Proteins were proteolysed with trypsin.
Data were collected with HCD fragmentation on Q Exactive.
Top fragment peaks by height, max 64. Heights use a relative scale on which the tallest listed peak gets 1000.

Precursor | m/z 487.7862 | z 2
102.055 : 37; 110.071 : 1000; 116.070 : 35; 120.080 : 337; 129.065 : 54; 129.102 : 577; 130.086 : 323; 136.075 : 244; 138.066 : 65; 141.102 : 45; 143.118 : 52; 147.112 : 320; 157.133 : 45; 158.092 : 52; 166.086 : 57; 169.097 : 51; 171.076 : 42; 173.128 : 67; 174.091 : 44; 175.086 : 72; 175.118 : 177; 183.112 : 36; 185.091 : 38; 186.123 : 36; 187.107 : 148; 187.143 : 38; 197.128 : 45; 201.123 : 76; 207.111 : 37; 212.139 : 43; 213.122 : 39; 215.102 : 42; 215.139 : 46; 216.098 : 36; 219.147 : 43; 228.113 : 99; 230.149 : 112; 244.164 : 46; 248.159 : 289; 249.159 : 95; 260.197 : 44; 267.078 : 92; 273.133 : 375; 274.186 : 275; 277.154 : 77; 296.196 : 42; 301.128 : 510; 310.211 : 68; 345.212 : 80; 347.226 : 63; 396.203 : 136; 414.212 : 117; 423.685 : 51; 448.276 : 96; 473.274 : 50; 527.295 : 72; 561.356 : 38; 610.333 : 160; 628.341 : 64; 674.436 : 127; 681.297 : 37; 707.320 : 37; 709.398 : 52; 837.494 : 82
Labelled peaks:
147.11 y1+
248.16 y2+
347.23 y3+
448.28 y4+
561.36 y5+
674.44 y6+
837.49 y7+
301.13 b2+
414.21 b3+
527.30 b4+
628.34 b5+
129.10 y1-H2O+
130.09 y1-NH3+
230.15 y2-H2O+
396.20 b3-H2O+
610.33 b5-H2O+
709.40 b6-H2O+
273.13 a2+
173.13 internal TV-CO
183.11 internal TV-H2O
187.14 internal IT-CO
197.13 internal IT-H2O
201.12 internal TV
215.14 internal IT
249.16 internal YI-CO
277.15 internal YI
110.07 Imm-H
136.08 Imm-Y
Peptide matches:
#1 HYIITVTK | 99%
Monoisotopic mass: 973.5597 Da
Mass error: -1.9 ppm
Bonds covered: 7 of 7
Measured neutral mass: 973.558 Da